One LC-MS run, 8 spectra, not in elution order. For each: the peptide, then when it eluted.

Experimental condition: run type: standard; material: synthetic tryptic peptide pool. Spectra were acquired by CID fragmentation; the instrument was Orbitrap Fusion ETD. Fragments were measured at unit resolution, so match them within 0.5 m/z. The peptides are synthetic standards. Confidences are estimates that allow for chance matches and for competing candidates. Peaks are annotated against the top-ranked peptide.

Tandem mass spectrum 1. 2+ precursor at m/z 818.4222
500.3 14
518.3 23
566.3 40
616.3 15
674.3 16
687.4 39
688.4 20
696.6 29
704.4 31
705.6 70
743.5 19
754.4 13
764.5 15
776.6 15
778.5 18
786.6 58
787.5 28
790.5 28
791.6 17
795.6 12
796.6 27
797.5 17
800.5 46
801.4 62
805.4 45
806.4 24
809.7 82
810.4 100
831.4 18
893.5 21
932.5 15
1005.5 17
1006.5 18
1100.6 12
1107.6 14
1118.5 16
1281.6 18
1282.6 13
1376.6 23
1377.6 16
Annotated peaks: 518.3 y4, 704.4 y5, 805.4 y6, 1005.5 y8, 1281.6 y10, 705.6 y11 2+, 831.4 b7, 932.5 b8, 1118.5 b9, 1376.6 b11, 500.3 y4-H2O, 1100.6 b9-H2O, 809.7 p-H2O 2+, 806.4 y6 isotope, 1282.6 y10 isotope, 1377.6 b11 isotope
Possible sequences:
#1 LIQEM[+15.9949]TVTWEEKL (prob. 99%)
RT (min): 41.0

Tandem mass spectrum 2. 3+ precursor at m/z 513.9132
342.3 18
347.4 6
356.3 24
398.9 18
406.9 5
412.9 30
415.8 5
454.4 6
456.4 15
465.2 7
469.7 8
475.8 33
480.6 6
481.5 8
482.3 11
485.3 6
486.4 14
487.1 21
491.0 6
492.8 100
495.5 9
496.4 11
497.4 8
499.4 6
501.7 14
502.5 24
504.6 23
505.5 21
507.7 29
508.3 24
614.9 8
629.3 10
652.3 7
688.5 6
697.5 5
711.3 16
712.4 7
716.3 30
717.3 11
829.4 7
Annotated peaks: 629.3 y5, 716.3 y6, 829.4 y7, 475.8 y12 3+, 487.1 b4, 711.3 b6, 356.3 b6 2+, 412.9 b7 2+, 456.4 b8 2+, 697.5 b12 2+, 508.3 p-H2O 3+, 712.4 b6 isotope, 717.3 y6 isotope
Possible sequences:
#1 DSQRSHLSSFTM[+15.9949]K (prob. 99%)
RT (min): 18.1

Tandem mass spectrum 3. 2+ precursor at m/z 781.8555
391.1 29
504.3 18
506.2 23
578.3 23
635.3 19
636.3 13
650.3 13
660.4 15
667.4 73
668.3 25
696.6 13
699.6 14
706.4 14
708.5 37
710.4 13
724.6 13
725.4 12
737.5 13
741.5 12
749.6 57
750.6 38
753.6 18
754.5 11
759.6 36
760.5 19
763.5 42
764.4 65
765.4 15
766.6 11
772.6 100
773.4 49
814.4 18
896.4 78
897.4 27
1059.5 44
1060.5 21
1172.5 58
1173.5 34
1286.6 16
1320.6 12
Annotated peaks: 391.1 y3, 504.3 y4, 667.4 y5, 814.4 y6, 753.6 y12 2+, 896.4 b8, 1059.5 b9, 1172.5 b10, 1286.6 b11, 708.5 b12 2+, 650.3 y5-NH3, 772.6 p-H2O 2+, 668.3 y5 isotope, 897.4 b8 isotope, 1060.5 b9 isotope, 1173.5 b10 isotope
Possible sequences:
#1 GEKSSM[+15.9949]LFYINEE (prob. 99%)
RT (min): 36.8

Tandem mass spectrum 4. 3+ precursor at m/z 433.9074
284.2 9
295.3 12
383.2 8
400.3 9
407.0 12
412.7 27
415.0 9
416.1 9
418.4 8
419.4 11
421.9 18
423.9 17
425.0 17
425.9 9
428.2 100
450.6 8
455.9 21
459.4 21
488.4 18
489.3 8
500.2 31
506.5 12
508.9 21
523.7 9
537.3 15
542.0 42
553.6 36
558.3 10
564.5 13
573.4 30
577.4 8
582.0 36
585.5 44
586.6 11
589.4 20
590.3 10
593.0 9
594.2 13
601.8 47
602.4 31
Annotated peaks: 488.4 y4, 589.4 y5, 423.9 y8 2+, 459.4 y9 2+, 508.9 y10 2+, 573.4 y11 2+, 601.8 y12 2+, 284.2 b3, 383.2 b4, 428.2 p-H2O 3+, 489.3 y4 isotope
Possible sequences:
#1 PGEVAGTVTGQKR (prob. 99%)
RT (min): 14.5

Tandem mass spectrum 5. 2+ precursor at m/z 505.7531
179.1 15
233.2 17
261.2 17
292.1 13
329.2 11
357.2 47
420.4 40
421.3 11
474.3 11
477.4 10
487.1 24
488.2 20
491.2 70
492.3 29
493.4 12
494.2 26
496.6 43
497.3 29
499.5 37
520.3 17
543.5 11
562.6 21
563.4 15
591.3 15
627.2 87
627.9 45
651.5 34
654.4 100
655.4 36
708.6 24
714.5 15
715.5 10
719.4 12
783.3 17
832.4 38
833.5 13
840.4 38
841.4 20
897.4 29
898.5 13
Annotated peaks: 179.1 y1, 292.1 y2, 420.4 y3, 491.2 y4, 654.4 y5, 783.3 y6, 840.4 y7, 897.4 y8, 357.2 b4, 520.3 b5, 591.3 b6, 719.4 b7, 832.4 b8, 474.3 y4-NH3, 329.2 a4, 496.6 p-H2O 2+, 421.3 y3 isotope, 492.3 y4 isotope, 655.4 y5 isotope, 833.5 b8 isotope, 841.4 y7 isotope, 898.5 y8 isotope
Possible sequences:
#1 LGGEYAKLC[+57.0215] (prob. 99%)
RT (min): 27.0

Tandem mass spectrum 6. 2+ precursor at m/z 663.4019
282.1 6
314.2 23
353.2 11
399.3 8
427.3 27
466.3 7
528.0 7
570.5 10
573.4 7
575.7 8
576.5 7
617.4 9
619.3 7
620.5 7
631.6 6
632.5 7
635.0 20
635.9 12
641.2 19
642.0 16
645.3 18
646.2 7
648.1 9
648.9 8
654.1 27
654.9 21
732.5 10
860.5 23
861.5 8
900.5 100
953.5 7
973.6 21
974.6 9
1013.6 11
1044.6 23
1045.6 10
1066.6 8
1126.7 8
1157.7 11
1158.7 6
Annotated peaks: 617.4 y5, 732.5 y6, 860.5 y7, 973.6 y8, 1044.6 y9, 1157.7 y10, 282.1 b3, 353.2 b4, 466.3 b5, 953.5 b9, 1066.6 b10, 570.5 y10-H2O 2+, 861.5 y7 isotope, 974.6 y8 isotope, 1045.6 y9 isotope, 1158.7 y10 isotope
Possible sequences:
#1 PAIALQDMLLLK (prob. 90%)
RT (min): 54.8

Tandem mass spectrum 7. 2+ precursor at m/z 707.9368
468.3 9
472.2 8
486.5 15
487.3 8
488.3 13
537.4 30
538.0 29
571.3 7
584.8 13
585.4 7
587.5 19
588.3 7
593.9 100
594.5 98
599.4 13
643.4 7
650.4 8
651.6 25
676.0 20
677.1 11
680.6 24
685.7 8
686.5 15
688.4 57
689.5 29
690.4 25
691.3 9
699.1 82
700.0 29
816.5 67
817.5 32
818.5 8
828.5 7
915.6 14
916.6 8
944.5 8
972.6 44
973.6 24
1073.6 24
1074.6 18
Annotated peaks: 488.3 y4, 587.5 y5, 688.4 y6, 816.5 y7, 915.6 y8, 972.6 y9, 1073.6 y10, 537.4 y10 2+, 593.9 y11 2+, 651.6 y12 2+, 599.4 b6, 828.5 b8, 472.2 a5, 571.3 a6, 699.1 p-H2O 2+, 588.3 y5 isotope, 689.5 y6 isotope, 817.5 y7 isotope, 916.6 y8 isotope, 973.6 y9 isotope, 1074.6 y10 isotope
Possible sequences:
#1 LDITGVKTVLISR (prob. 99%)
RT (min): 40.8

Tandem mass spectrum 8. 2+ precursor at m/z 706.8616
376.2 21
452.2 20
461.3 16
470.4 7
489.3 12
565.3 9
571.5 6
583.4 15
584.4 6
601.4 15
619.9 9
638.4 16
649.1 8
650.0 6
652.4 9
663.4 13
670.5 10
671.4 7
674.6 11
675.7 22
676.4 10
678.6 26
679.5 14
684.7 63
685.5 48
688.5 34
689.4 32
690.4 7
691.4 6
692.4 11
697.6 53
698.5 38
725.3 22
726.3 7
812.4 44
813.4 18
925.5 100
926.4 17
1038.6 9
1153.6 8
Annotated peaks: 452.2 y3, 638.4 y4, 725.3 y5, 812.4 y6, 925.5 y7, 1038.6 y8, 619.9 y10 2+, 663.4 y11 2+, 601.4 b6, 688.5 b7, 470.4 b5-H2O, 583.4 b6-H2O, 670.5 b7-H2O, 697.6 p-H2O 2+, 584.4 b6-H2O isotope, 726.3 y5 isotope, 813.4 y6 isotope, 926.4 y7 isotope
Possible sequences:
#1 SSLSLLSSWNYR (prob. 99%)
RT (min): 46.3